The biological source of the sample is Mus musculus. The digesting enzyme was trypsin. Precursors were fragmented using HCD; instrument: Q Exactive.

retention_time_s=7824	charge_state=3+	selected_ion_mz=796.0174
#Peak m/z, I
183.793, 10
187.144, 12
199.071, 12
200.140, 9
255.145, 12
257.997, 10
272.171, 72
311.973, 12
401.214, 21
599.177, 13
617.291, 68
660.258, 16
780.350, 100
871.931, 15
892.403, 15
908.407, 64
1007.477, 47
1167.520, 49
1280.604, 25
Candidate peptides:
1. GDMDQIMESVLC(cam)VQYTDEPR, 90%
Calculated monoisotopic mass: 2385.0287 Da | Mass error: +0.7 ppm | Explained intensity: 81% | Taxon: Mus musculus
Annotation: y2-17 at 255.145, y2 at 272.171, y3 at 401.214, y5 at 617.291, b6 at 660.258, y6 at 780.350, y7 at 908.407, y8 at 1007.477, y9 at 1167.520, y10 at 1280.604